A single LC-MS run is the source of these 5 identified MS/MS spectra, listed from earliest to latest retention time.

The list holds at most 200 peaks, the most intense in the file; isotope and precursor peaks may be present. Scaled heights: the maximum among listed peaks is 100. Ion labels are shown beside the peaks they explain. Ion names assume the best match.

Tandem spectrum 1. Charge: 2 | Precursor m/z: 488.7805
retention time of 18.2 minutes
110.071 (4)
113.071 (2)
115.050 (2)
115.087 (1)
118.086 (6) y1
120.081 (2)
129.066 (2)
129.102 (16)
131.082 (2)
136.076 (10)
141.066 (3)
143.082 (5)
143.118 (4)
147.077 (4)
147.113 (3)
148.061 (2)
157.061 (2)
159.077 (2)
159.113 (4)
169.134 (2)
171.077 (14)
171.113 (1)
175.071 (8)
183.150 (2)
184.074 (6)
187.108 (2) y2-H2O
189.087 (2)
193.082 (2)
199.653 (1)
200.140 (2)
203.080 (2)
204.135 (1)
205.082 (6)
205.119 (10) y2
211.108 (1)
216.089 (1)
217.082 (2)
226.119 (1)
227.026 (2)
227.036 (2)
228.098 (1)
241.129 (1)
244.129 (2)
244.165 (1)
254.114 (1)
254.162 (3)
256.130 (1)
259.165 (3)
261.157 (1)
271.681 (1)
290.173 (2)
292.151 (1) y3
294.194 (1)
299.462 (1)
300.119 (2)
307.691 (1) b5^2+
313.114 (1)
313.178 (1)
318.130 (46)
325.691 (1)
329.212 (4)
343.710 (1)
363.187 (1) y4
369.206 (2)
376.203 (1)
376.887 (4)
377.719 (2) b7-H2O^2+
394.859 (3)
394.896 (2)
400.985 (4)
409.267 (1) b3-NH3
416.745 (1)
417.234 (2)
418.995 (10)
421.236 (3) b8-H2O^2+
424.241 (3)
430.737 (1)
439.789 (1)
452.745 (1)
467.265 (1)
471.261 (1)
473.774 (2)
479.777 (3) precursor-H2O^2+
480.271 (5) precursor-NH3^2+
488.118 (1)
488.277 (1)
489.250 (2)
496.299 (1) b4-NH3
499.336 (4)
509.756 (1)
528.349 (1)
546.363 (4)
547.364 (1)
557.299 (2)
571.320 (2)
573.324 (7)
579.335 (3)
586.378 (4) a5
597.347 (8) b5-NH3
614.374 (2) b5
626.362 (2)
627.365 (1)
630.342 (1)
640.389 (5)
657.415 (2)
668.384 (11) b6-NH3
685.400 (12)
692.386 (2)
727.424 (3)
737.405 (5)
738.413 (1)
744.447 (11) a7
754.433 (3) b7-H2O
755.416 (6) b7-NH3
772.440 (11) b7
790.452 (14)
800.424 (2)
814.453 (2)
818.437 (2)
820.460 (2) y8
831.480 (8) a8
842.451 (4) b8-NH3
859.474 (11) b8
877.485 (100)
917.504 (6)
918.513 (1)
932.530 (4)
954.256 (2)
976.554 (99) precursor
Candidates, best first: {"RRLSTASSV": "99%"}

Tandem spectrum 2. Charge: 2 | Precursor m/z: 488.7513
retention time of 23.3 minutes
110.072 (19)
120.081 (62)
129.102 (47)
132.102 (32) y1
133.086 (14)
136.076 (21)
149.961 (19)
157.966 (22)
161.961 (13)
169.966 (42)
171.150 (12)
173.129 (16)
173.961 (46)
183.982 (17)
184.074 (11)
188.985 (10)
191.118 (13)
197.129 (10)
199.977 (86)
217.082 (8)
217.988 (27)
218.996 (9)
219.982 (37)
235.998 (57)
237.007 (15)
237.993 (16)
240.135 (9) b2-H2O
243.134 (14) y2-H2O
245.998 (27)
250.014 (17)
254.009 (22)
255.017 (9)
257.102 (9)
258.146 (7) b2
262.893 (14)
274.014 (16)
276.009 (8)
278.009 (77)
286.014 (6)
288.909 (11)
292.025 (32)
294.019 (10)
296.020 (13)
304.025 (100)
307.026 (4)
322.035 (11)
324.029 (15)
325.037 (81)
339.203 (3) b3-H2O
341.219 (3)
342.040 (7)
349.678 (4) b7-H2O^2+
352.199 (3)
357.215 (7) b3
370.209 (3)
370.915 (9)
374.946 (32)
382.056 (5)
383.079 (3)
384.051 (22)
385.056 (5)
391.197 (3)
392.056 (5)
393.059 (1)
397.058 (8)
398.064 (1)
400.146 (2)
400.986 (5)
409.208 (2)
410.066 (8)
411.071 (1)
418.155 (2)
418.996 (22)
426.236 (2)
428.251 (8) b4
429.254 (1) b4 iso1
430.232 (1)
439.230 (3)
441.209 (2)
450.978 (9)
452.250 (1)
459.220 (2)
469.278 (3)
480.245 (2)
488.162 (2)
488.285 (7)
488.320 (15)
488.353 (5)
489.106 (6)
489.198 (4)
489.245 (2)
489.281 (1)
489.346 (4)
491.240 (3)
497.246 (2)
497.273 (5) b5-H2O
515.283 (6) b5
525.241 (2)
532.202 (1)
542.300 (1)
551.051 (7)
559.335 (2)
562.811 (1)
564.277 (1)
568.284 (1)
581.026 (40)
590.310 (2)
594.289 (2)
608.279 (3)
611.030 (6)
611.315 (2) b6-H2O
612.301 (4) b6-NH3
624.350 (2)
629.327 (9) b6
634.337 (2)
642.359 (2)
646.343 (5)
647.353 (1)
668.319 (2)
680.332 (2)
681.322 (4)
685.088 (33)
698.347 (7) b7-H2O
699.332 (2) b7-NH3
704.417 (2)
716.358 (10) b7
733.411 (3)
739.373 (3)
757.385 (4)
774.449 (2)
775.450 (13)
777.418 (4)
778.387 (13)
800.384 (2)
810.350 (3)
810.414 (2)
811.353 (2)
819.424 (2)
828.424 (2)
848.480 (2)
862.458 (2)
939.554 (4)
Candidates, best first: {"KEVASNSEL": "90%"}

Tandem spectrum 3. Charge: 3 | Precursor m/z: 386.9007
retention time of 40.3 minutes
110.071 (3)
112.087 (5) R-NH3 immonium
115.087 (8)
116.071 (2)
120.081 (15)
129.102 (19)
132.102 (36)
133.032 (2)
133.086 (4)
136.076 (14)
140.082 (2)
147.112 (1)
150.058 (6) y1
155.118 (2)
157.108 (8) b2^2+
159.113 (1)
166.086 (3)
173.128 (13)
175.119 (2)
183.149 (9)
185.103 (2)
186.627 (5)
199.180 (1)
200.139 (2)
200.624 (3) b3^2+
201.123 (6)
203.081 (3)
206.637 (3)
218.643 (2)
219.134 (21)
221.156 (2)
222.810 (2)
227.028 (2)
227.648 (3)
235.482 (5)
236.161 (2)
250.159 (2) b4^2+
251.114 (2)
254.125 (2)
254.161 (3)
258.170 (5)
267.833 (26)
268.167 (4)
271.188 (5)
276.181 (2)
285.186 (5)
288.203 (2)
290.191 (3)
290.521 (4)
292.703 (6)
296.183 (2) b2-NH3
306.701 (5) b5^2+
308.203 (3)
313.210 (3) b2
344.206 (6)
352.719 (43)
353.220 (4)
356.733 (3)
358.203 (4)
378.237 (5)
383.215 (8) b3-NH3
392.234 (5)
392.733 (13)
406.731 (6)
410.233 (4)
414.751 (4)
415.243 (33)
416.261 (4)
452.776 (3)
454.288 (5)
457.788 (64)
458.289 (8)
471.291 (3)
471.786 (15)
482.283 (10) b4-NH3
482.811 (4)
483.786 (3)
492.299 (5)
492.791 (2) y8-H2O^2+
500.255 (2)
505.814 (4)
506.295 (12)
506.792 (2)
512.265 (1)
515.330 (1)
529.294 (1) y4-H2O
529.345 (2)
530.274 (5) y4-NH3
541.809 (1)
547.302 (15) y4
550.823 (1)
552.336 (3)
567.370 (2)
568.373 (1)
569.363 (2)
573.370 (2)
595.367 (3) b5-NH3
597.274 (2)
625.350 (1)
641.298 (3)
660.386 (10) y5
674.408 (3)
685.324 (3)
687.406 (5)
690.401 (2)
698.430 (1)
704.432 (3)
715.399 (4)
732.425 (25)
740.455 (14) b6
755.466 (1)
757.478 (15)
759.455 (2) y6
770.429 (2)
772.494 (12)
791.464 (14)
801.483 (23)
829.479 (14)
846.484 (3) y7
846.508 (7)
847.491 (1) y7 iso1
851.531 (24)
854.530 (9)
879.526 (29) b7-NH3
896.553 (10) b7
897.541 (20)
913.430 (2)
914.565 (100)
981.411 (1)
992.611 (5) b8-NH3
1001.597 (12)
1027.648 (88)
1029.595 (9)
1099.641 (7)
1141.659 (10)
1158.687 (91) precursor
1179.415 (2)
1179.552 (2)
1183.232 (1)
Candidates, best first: {"RRSVLQRIM": "90%"}

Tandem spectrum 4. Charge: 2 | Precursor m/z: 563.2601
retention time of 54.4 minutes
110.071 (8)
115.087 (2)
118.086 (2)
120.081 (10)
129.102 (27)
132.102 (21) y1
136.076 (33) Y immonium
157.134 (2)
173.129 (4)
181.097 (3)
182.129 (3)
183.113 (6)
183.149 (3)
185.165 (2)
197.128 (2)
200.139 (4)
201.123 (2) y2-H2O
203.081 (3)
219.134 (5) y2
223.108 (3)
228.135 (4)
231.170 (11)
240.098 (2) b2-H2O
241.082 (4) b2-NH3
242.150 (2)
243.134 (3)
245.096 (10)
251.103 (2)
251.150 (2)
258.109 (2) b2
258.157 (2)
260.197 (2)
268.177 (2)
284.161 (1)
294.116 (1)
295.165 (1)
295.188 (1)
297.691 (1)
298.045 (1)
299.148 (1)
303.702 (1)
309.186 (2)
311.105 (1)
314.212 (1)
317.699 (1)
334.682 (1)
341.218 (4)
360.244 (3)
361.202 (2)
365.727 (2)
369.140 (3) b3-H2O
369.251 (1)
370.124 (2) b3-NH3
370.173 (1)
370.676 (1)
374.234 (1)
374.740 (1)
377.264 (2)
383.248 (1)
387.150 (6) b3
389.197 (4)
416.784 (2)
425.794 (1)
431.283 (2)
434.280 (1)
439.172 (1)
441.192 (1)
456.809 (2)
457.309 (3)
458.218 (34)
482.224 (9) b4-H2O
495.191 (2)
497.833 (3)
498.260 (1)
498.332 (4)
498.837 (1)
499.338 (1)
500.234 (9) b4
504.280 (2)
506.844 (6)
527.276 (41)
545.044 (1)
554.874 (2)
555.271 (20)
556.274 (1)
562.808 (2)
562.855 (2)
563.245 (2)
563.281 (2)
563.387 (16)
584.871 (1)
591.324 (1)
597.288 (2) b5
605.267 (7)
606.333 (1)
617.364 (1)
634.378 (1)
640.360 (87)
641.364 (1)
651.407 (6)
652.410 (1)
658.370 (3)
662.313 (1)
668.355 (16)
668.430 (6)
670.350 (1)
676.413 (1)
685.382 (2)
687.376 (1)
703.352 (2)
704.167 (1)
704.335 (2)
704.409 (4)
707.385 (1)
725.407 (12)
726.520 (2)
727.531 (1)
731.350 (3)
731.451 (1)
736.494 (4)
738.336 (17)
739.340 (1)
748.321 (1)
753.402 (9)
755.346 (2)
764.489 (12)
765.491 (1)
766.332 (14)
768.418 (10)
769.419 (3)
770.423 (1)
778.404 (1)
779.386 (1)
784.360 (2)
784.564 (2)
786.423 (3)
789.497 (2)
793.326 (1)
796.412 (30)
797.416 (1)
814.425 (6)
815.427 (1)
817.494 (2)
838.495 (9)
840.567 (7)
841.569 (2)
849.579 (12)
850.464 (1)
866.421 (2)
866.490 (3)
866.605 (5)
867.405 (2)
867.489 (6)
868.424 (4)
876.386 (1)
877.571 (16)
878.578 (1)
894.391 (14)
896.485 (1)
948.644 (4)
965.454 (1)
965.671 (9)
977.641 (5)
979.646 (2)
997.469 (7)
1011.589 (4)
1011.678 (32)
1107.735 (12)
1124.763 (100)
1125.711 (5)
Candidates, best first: {"QEELPM[+15.9949]YSL": "90%"}

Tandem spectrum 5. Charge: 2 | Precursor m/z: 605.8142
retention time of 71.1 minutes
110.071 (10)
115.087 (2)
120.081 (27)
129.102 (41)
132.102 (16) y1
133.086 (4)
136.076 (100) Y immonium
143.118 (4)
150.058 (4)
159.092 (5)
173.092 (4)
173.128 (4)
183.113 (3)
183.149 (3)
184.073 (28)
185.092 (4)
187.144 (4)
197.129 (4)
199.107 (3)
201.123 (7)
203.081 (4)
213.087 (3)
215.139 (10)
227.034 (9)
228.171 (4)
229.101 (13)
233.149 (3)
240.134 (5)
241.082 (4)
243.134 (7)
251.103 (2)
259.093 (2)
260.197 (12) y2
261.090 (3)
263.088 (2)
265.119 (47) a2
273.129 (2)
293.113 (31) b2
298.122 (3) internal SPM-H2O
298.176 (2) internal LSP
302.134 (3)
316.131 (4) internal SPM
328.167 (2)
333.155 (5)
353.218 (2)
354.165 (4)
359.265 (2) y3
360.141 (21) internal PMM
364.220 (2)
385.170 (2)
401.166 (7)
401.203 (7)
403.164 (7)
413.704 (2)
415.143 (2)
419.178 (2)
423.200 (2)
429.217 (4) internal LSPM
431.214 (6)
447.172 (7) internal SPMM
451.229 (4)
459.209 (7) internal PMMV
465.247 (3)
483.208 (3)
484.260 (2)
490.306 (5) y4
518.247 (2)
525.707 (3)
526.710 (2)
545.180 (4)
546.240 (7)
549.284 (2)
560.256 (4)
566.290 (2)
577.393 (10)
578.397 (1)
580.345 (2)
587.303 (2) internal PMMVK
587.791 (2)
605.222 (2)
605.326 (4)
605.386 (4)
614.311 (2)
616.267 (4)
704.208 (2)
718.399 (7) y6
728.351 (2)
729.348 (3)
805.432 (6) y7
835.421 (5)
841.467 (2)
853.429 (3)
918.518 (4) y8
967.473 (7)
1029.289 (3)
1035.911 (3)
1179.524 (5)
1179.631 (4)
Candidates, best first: {"YELSPMMVKL": "99%"}

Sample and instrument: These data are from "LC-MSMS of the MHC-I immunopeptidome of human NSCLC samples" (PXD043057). Sampled organism(s): Homo sapiens. Frozen tumor tissue homogenized in CHAPS lysis buffer; MHC I complexes immunoprecipitated with W6/32 antibody beads, acid-eluted, peptides desalted on C18 stage tips; label-free nanoLC-MS/MS (C18, positive mode) on Q Exactive HF or Orbitrap Exploris 480. Sample details: material: lung tumor tissue; clinical group: non-small cell lung carcinoma; extract: MHC class I immunoprecipitation (W6/32), eluted peptides. No protease digestion was performed before the peptides were measured.